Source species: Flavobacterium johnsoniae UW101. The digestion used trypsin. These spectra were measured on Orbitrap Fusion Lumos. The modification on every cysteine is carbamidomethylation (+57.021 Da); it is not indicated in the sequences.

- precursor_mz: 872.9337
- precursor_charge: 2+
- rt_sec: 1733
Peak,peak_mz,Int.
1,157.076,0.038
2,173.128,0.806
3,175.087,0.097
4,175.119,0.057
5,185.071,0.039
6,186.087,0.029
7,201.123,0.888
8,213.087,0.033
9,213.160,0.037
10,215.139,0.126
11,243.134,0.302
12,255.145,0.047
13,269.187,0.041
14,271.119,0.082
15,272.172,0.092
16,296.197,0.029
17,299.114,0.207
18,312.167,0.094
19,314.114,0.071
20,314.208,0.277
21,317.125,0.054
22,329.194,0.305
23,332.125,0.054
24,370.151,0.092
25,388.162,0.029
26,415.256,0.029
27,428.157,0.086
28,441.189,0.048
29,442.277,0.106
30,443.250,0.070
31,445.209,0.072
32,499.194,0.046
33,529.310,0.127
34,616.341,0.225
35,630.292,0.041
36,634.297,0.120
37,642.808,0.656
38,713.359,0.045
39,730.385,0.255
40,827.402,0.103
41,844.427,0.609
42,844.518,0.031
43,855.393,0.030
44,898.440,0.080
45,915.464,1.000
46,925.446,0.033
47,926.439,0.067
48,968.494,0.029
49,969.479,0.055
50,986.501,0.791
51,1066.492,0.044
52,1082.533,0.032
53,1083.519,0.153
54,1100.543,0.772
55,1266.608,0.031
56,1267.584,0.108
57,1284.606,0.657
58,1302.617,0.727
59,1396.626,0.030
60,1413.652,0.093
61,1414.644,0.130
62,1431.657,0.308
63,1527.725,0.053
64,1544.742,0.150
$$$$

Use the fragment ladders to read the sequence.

A precursor at m/z 872.9337 with charge 2+ means a neutral mass of 1743.853 Da.

y ladder, read from the C-terminal end, beginning with water plus a proton (19.018):
y1 175.119: +156.101 = R
y2 272.172: +97.053 = P
y3 329.194: +57.022 = G
y4 442.277: +113.083 = L/I
y5 529.310: +87.033 = S
y6 616.341: +87.031 = S
y7 730.385: +114.044 = N
y8 844.427: +114.042 = N
y9 915.464: +71.037 = A
y10 986.501: +71.037 = A
y11 1100.543: +114.042 = N
y(n) 1302.617: +202.074 = possibly A + M, or D + S
y(n) 1431.657: +129.040 = E
y(n) 1544.742: +113.085 = L/I
From the end of the y ladder to the whole peptide (MH+): 200.12 = possibly L/I + S, or T + V

b series (read from the N-terminus; start 1.007, a proton):
b2 201.123: +200.116 = possibly L/I + S, or T + V
b3 314.208: +113.085 = L/I
b4 443.250: +129.042 = E

What the steps support is <gap 200.116>LE<gap 202.074>NAANNSSLGPR; they leave the rest open. Any L could be I.

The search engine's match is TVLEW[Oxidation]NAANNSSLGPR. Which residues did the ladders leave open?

TV accounts for the 200.116 gap (calc. 200.116).
W[Oxidation] accounts for the 202.074 gap (calc. 202.074).
The peptide's calculated mass is 1743.854 Da.

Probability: 0.90
Fragment assignments: 915.464 [y9] | 201.123 [b2] | 173.128 [a2] | 986.501 [y10] | 1100.543 [y11] | 1302.617 [y12] | 1284.606 [y12-H2O] | 642.808 [y12-H2O++] | 844.427 [y8] | 1431.657 [y13] | 329.194 [y3] | 243.134 [internal-LE] | 314.208 [b3] | 730.385 [y7] | 616.341 [y6] | 1083.519 [y11-NH3] | 1544.742 [y14] | 1414.644 [y13-NH3] | 529.310 [y5] | 215.139 [internal-LE-CO] | 442.277 [y4] | 827.402 [y8-NH3] | 312.167 [y3-NH3] | 1413.652 [y13-H2O] | 272.172 [y2] | 898.440 [y9-NH3] | 445.209 [internal-LEW[Oxidation]] | 314.114 [internal-EW[Oxidation]-H2O] | 443.250 [b4] | 175.119 [y1] | 969.479 [y10-NH3] | 317.125 [internal-W[Oxidation]N] | 332.125 [internal-EW[Oxidation]] | 1527.725 [y14-NH3] | 255.145 [y2-NH3] | 713.359 [y7-NH3] | 213.160 [internal-VL] | 1082.533 [y11-H2O] | 186.087 [internal-NA] | 415.256 [a4] | 388.162 [internal-W[Oxidation]NA] | 968.494 [y10-H2O] | 296.197 [b3-H2O]